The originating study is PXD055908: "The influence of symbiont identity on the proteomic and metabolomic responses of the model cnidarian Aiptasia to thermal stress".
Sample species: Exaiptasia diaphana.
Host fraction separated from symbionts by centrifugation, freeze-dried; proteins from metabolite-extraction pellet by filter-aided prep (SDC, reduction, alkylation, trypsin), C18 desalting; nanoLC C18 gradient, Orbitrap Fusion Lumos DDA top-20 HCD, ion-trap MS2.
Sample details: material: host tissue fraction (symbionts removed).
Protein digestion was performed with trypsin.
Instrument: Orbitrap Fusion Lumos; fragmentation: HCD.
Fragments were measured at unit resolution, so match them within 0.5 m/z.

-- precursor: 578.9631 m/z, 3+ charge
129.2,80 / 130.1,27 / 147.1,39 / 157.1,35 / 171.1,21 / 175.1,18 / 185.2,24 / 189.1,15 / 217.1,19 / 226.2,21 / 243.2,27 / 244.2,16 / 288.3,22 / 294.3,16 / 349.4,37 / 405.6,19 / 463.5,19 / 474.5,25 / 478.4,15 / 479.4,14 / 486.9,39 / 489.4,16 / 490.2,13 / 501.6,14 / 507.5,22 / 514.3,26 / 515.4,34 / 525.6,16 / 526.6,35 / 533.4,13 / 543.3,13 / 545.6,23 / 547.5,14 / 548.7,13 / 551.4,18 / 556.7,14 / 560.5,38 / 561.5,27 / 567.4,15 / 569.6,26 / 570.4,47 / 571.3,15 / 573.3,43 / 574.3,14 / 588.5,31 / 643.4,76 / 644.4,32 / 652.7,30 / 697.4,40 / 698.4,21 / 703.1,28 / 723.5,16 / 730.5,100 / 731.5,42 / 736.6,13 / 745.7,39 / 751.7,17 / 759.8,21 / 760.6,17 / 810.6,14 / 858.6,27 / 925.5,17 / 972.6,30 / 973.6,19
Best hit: TDNTKLDHLHAENVK (prob. 99%)
PTMs: none | Chemical formula: C73H119N23O26 | Calculated mass: 1733.8697 Da | Intensity explained: 36% | Backbone bonds with an ion: 11 of 14 | Taxon: Exaiptasia diaphana
Peak assignments:
mz,ion
147.1,y1
489.4,y4
560.5,y5
697.4,y6
349.4,y6^2+
810.6,y7
474.5,y8^2+
652.7,y11^2+
703.1,y12^2+
545.6,y14^3+
217.1,b2
925.5,b8
463.5,b8^2+
745.7,b13^2+
129.2,y1-H2O
736.6,b13-H2O^2+
189.1,a2
543.3,b5-NH3 or y5-NH3
588.5,y10^2+ or b10^2+
573.3,p-H2O^3+
698.4,y6 isotope